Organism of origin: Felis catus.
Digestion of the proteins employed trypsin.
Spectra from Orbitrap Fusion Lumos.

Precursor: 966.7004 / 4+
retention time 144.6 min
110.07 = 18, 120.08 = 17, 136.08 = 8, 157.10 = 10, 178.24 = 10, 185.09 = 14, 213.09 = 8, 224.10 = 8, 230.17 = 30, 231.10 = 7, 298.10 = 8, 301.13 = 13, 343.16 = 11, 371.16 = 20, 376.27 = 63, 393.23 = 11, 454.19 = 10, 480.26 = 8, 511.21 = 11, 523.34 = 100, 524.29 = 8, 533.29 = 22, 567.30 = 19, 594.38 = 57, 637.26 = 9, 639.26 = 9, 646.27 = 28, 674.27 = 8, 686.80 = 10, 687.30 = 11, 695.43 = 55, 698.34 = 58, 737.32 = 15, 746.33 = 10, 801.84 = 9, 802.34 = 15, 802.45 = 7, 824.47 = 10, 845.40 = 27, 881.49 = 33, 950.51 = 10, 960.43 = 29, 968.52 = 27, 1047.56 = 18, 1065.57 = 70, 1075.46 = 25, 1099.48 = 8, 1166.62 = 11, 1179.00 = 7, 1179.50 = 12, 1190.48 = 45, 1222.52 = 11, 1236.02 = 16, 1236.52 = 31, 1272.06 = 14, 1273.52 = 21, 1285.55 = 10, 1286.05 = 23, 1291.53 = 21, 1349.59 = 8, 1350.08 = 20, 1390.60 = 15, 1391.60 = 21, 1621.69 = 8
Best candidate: [TMT6plex]-YSSMFDDDTVTEYIYHC[Carbamidomethyl]NVQTPSGETAFK[TMT6plex] (confidence 99%)
Calculated monoisotopic mass: 3862.7748 Da
Precursor mass error: -0.6 ppm
Bonds covered: 22 of 28
Taxon: Felis catus
Observed mass: 3862.772 Da
Peak annotations: imm(H) at 110.07, imm(F) at 120.08, imm(Y) at 136.08, int(PS-CO) at 157.10, int(PS) at 185.09, int(TE-H2O) at 213.09, cleaved tag at 230.17, int(TE) at 231.10, int(HC[Carbamidomethyl]) at 298.10, int(YH) at 301.13, int(TPSG) at 343.16, int(PSGE) at 371.16, y1 at 376.27, b1 at 393.23, b2 at 480.26, int(HC[Carbamidomethyl]NV) at 511.21, y2 at 523.34, y8-H2O 2+ at 524.29, y8 2+ at 533.29, b3 at 567.30, y3 at 594.38, y4 at 695.43, b4 at 698.34, y5 at 824.47, b5 at 845.40, y6 at 881.49, y7-H2O at 950.51, b6 at 960.43, y7 at 968.52, y8-H2O at 1047.56, y8 at 1065.57, b7 at 1075.46, y9 at 1166.62, b17 2+ at 1179.00, b17 2+ M+1 at 1179.50, b8 at 1190.48, b18 2+ at 1236.02, b18 2+ M+1 at 1236.52, b9-H2O at 1273.52, b19 2+ at 1285.55, b19 2+ M+1 at 1286.05, b9 at 1291.53, b20 2+ at 1349.59, b20 2+ M+1 at 1350.08, b10 at 1390.60, b21-NH3 2+ at 1391.60